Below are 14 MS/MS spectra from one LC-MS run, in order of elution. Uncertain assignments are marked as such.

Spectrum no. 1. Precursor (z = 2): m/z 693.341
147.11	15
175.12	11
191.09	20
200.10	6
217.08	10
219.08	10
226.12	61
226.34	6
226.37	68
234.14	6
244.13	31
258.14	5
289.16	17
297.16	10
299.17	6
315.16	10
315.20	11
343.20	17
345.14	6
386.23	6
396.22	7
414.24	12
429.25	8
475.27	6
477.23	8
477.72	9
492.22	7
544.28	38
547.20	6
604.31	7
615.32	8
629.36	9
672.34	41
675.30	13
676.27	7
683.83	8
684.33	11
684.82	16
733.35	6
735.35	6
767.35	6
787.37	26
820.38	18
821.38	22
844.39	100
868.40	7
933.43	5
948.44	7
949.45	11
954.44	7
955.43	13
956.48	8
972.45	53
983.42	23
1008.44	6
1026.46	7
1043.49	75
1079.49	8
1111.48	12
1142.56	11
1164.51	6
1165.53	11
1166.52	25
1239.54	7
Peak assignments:
y1 +R 175.12
y2 +N 289.16
y5 +PAS 544.28
y6 +A 615.32
y7 +G 672.34
y8 +N(deam) 787.37
y9 +G 844.39
y10 +Q 972.45
y11 +A 1043.49
y12 +V 1142.56
b3 +GSV 244.13
b4 +V 343.20
b5 +A 414.24
y10-H2O 954.44
y10-NH3 955.43
y10-H2O²⁺ 477.72
y11-NH3 1026.46
b3-H2O 226.12
b5-H2O 396.22
a4 315.20
precursor-H2O²⁺ 684.33
precursor-NH3²⁺ 684.82
internal AQ 200.10
internal GAPA 297.16
internal VAQ 299.17
Candidate sequences:
#1 GSVVAQGN(deam)GAPASNR [firm]

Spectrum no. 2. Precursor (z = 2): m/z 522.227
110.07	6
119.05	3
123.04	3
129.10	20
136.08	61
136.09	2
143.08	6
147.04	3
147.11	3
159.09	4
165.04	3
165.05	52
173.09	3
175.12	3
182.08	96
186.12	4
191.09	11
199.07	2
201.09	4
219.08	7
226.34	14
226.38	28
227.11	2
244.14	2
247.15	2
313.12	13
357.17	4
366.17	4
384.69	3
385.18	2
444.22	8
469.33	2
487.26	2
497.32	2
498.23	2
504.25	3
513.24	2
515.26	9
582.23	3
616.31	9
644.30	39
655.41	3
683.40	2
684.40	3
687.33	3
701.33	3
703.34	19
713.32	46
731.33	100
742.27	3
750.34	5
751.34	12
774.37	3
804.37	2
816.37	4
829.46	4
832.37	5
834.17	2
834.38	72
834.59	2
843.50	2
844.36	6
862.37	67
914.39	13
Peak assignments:
y1 +Y 182.08
y2 +M 313.12
b2 +SR 244.14
b4 +AE 444.22
b5 +A 515.26
b6 +E 644.30
b7 +S 731.33
b7²⁺ 366.17
b8 +M 862.37
b2-NH3 227.11
b5-NH3 498.23
b7-H2O 713.32
b7-H2O²⁺ 357.17
b8-H2O 844.36
a5 487.26
a6 616.31
a7 703.34
a8 834.38
internal AE-CO 173.09
internal SM-CO 191.09
internal AE 201.09
internal SM 219.08
immonium Y 136.08
Candidate sequences:
#1 SRAEAESMY [firm]

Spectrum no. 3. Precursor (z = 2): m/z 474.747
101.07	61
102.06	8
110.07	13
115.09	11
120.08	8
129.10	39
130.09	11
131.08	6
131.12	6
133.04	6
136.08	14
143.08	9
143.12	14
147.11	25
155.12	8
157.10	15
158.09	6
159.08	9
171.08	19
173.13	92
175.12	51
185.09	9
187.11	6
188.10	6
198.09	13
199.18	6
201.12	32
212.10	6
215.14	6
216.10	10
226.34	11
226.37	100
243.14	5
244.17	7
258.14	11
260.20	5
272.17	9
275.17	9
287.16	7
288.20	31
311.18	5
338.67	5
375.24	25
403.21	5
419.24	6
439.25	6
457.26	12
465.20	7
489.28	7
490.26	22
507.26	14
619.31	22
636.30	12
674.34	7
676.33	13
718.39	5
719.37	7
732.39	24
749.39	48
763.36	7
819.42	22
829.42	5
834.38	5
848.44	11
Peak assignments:
y1 +R 175.12
y2 +L 288.20
y3 +S 375.24
y4 +D 490.26
y5 +E 619.31
b2 +KE 258.14
y1-NH3 158.09
immonium E 102.06
Candidate sequences:
#1 KEAEDSLR picked at isotope +1 [firm]

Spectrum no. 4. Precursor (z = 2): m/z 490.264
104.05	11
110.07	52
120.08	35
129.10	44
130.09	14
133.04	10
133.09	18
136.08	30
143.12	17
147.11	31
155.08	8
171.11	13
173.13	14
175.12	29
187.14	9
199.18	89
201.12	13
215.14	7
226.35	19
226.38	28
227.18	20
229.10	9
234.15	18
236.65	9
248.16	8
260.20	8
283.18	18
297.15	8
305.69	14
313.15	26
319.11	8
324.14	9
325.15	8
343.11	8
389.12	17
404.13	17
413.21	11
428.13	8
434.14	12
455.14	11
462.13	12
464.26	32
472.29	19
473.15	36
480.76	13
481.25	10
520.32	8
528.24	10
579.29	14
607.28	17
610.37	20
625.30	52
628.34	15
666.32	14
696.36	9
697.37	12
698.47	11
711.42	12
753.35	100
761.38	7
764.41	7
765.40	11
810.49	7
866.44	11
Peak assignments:
y1 +R 175.12
y4 +AAF 464.26
y5 +N(deam) 579.29
y6 +S 666.32
y7 +S 753.35
y8 +I 866.44
b2 +LI 227.18
y6-NH3²⁺ 325.15
a2 199.18
immonium F 120.08
Candidate sequences:
#1 LISSN(deam)AAFR [firm]

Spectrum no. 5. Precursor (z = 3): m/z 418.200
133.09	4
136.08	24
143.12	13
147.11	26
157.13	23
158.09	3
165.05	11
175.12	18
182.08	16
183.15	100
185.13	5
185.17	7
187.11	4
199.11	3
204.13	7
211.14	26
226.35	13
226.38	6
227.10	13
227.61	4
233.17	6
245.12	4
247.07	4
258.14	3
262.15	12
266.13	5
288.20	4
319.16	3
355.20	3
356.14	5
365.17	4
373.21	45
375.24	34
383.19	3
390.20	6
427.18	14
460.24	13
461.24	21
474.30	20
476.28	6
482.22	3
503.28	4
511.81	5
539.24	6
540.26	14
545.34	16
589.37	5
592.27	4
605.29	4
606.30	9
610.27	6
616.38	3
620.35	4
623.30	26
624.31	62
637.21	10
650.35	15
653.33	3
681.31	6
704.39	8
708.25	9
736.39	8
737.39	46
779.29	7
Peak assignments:
y1 +R 175.12
y2 +S 262.15
y3 +L 375.24
y4 +V 474.30
y5 +A 545.34
y6 +A 616.38
b2 +HQ 266.13
b5 +S(ph)FG 637.21
b6 +A 708.25
b7 +A 779.29
y1-NH3 158.09
y2-NH3 245.12
b4-H3PO4 482.22
b5-H3PO4 539.24
b6-H3PO4 610.27
b7-H3PO4 681.31
Candidate sequences:
#1 HQS(ph)FGAAVLSR [firm]

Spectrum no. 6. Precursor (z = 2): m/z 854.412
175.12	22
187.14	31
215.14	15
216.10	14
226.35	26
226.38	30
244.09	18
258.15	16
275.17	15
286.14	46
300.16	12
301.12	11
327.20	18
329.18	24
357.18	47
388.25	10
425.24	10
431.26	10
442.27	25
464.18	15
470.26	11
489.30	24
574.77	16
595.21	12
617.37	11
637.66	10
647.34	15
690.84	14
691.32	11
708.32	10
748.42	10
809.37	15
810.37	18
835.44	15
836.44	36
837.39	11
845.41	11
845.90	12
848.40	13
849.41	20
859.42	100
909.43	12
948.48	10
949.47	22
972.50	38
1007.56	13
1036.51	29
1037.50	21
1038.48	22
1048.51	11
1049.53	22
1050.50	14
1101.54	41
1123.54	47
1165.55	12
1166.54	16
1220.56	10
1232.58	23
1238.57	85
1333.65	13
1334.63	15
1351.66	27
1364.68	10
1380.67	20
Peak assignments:
y2 +QK 275.17
y3 +I 388.25
y4 +T 489.30
y5 +Q 617.37
y7 +SM 835.44
y8 +N 949.47
y9 +S 1036.51
y10 +S 1123.54
y11 +D 1238.57
y12 +L 1351.66
b3 +LGD 286.14
b4 +A 357.18
b5 +L 470.26
y11-H2O 1220.56
y12-H2O 1333.65
y12-NH3 1334.63
a3 258.15
a4 329.18
a5 442.27
precursor-H2O²⁺ 845.41
precursor-NH3²⁺ 845.90
internal GDA 244.09
internal DAL 300.16
Candidate sequences:
#1 LGDALDSSNSMQTIQK [firm]

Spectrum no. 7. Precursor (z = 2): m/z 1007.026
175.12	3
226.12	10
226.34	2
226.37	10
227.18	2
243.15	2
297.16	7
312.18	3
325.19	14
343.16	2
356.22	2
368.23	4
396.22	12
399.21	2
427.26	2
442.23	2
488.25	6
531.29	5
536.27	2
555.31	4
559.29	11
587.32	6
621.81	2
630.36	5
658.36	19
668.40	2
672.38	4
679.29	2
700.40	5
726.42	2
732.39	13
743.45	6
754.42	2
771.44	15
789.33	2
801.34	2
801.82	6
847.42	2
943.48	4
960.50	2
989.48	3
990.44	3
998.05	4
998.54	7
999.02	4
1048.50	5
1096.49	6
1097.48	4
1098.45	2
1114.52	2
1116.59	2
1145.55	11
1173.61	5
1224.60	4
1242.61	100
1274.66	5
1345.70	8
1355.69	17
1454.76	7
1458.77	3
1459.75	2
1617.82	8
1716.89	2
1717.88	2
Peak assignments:
y8 1048.50
y9 +P 1145.55
y10 +P 1242.61
y10²⁺ 621.81
y11 +L 1355.69
y12 +V 1454.76
y13 +Y 1617.82
y14 +V 1716.89
b3 +APQ 297.16
b4 +V 396.22
b5 +Y 559.29
b6 +V 658.36
b7 +L 771.44
y10-H2O 1224.60
b7-NH3 754.42
a4 368.23
a5 531.29
a6 630.36
a7 743.45
internal PQ 226.12
internal PQV 325.19
internal PQVY 488.25
internal PQVYV 587.32
internal PQVYVL 700.40
Candidate sequences:
#1 APQVYVLPPPEEEMTK(cam)K [speculative]
#2 APQVYVLPPPEEEM(cam)TKK [speculative]
#3 APQVYVLPPPEEE(cam)MTKK [speculative]
#4 APQVYVLPPPEE(cam)EMTKK [speculative]

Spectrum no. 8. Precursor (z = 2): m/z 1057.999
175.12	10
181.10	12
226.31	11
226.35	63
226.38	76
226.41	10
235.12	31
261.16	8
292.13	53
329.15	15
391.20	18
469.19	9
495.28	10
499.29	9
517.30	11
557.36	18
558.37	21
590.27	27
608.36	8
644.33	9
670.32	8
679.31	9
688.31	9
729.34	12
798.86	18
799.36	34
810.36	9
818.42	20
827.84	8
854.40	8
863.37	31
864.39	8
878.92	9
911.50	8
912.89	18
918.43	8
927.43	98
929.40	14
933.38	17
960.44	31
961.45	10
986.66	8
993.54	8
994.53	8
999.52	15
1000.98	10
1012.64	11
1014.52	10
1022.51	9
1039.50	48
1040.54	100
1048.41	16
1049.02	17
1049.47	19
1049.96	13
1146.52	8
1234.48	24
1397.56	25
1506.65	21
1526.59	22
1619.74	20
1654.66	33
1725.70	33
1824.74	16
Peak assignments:
y5 644.33
y9 1146.52
y12 +C(cam)SL 1506.65
y13 +L 1619.74
y13²⁺ 810.36
y14²⁺ +H 878.92
y15²⁺ +P 927.43
y16²⁺ +F 1000.98
b2 +IF 261.16
b4 +PH 495.28
b5 +L 608.36
y15-H2O²⁺ 918.43
Candidate sequences:
#1 IFPHLC(cam)SLC(cam)NVEC(cam)SHLK picked at isotope +1 [fair]

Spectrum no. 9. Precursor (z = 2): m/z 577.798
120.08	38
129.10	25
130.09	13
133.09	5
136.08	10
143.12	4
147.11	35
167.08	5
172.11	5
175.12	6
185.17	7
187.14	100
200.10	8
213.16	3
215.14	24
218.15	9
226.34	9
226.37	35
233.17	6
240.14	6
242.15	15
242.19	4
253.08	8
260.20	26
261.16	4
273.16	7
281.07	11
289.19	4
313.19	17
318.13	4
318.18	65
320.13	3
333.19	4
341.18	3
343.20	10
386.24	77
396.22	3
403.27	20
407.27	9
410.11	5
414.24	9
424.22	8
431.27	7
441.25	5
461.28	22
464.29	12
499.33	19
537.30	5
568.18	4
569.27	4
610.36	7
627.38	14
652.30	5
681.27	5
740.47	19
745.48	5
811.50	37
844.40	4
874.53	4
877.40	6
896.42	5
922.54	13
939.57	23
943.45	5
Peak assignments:
y1 +K 147.11
y2 +I 260.20
y7 745.48
y8 +E 874.53
b2 +C(pyrocam)H 281.07
b3 +E 410.11
b5 +TG 568.18
b6 +L 681.27
y1-H2O 129.10
y1-NH3 130.09
y2-H2O 242.19
b8-H2O 877.40
a2 253.08
Candidate sequences:
#1 C(pyrocam)HETGLLTIK [tentative]

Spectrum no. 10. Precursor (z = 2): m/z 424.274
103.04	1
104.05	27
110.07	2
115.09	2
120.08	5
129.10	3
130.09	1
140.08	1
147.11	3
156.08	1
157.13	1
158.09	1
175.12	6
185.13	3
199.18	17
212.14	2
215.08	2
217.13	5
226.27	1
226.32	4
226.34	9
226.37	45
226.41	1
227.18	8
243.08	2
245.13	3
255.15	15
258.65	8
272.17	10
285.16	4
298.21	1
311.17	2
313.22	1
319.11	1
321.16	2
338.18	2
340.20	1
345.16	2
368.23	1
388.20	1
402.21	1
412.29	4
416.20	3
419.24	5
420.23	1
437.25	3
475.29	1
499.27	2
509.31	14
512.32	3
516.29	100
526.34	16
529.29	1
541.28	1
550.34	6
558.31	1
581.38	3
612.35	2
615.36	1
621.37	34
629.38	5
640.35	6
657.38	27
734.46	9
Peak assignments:
y1 +R 175.12
y2 +Y 338.18
y3 +V 437.25
y4 +L 550.34
y5 +A 621.37
y6 +L 734.46
b2 +IL 227.18
b3 +A 298.21
y1-NH3 158.09
y2-NH3 321.16
y3-H2O 419.24
a2 199.18
Candidate sequences:
#1 ILALVYR [firm]

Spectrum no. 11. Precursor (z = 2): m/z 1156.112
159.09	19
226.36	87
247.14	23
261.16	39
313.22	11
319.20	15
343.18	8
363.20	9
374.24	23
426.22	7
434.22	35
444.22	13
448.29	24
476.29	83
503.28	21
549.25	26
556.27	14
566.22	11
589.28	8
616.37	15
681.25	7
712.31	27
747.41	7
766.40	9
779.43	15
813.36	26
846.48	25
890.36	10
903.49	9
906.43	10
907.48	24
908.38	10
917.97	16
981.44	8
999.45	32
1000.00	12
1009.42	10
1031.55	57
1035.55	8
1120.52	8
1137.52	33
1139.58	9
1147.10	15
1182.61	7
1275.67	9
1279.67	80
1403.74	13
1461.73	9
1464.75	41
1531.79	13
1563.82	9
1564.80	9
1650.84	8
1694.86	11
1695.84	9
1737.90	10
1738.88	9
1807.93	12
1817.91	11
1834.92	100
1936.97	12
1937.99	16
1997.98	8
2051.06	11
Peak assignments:
y2 +NK 261.16
y3 +I 374.24
y4 +E 503.28
y5 +L 616.37
y6 +Y 779.43
y8 +GA 907.48
y9 +Q 1035.55
y10 +F 1182.61
y11 +P 1279.67
y13 +GQ 1464.75
y14 +V 1563.82
y15 +S 1650.84
y16 +S 1737.90
y17 +P 1834.92
y17²⁺ 917.97
y18 +Y 1997.98
b3 +KAL 313.22
b4 +Y 476.29
b7 +PSS 747.41
b8 +V 846.48
b9 +G 903.49
b10 +Q 1031.55
b12 +PF 1275.67
b13 +Q 1403.74
b15 +GA 1531.79
b15²⁺ 766.40
b16 +Y 1694.86
b17 +L 1807.93
b18 +E 1936.97
y17-NH3 1817.91
a4 448.29
precursor-NH3²⁺ 1147.10
internal PSSVGQ 556.27
b18 iso1 1937.99
Candidate sequences:
#1 KALYPSSVGQPFQGAYLEINK picked at isotope +1 [firm]

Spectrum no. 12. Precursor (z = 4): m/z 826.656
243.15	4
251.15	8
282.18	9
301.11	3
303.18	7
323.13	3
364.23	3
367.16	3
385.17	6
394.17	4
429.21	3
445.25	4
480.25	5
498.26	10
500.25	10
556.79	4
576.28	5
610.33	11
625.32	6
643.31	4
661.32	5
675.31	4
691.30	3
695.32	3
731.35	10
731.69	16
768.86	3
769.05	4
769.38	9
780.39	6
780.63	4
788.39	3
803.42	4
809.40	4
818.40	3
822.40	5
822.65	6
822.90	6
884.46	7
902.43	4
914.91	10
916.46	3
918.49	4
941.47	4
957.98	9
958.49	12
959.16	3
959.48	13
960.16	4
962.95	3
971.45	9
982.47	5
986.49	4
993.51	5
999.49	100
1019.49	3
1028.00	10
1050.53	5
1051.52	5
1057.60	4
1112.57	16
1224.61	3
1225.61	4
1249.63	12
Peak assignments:
y2 +QR 303.18
y5 +NEE 675.31
y6 +L 788.39
y7 +N 902.43
y8 +P 999.49
y8²⁺ 500.25
y9 +L 1112.57
y9²⁺ 556.79
y10 +H 1249.63
y10²⁺ 625.32
y14²⁺ 884.46
y15²⁺ +F 957.98
y16²⁺ +A 993.51
y17²⁺ +N 1050.53
b3 +ADN 301.11
b4 +K 429.21
b5 +F 576.28
b6 +N(deam) 691.30
b12²⁺ 695.32
b13²⁺ +F 768.86
b15²⁺ +YE 914.91
b16²⁺ +I 971.45
b17²⁺ +L 1028.00
b18³⁺ +H 731.35
b19³⁺ +L 769.05
y8-NH3 982.47
b17-NH3²⁺ 1019.49
precursor-NH3⁴⁺ 822.40
internal LH 251.15
internal ILH 364.23
b18³⁺ iso1 731.69
b19³⁺ iso1 769.38
precursor-NH3⁴⁺ iso1 822.65
precursor-NH3⁴⁺ iso2 822.90
y15²⁺ iso1 958.49
Candidate sequences:
#1 ADNKFN(deam)KEQQNAFYEILHLPNLNEEQR [good]

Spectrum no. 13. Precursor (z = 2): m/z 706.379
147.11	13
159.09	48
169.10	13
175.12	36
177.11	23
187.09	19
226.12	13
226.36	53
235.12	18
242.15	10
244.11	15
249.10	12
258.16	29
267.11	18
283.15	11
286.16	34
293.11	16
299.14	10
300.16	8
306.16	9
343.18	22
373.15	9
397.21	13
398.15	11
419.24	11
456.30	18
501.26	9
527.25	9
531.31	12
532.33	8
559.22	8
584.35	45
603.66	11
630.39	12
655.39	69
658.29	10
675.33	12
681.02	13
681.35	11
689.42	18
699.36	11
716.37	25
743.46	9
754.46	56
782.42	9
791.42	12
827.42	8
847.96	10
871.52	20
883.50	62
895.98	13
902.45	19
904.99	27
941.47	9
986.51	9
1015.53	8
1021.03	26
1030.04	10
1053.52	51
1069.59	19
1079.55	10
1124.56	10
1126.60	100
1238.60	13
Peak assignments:
y1 +R 175.12
y4 +PAL 456.30
y6 +GA 584.35
y7 +A 655.39
y8 +V 754.46
y9 +E 883.50
y10 +W 1069.59
y11 +G 1126.60
b2 +VW 286.16
b3 +G 343.18
b10 1053.52
b11 +A 1124.56
a2 258.16
internal AP 169.10
internal GAP 226.12
internal WG 244.11
internal EVA 300.16
internal GWE 373.15
immonium W 159.09
Candidate sequences:
#1 VWGWEVAGAPALR [firm]

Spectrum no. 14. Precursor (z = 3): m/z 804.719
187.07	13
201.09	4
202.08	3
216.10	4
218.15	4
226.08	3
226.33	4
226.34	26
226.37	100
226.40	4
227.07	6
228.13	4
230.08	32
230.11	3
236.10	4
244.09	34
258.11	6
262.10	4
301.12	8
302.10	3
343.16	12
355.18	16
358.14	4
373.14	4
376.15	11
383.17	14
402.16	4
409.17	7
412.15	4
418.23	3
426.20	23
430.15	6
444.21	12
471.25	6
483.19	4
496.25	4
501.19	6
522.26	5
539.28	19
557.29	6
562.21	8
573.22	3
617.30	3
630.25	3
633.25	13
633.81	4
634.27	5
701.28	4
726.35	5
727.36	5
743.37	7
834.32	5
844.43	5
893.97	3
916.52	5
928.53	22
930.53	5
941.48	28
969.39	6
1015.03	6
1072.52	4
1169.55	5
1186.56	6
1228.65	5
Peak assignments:
y12²⁺ 727.36
b2 +NL 228.13
b4 +SE 444.21
b12²⁺ 726.35
b4-H2O 426.20
Candidate sequences:
#1 NLSEENRDKLDHC(cam)LQEASPR picked at isotope +1 [tentative]

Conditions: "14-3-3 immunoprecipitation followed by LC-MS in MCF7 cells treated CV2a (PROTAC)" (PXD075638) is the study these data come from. The sample was taken from Homo sapiens. Pan-14-3-3 antibody immunoprecipitation from 1 mg lysate on protein A/G magnetic beads, on-bead trypsin digestion, C18 desalting; nanoLC C18 50 cm, 68 min gradient, Orbitrap Exploris 480, DDA HCD positive mode. The sample: strain: MCF7; material: cells; extract: pan-14-3-3 immunoprecipitation. Proteins were proteolysed with trypsin. Recorded with HCD fragmentation (instrument: Orbitrap Exploris 480).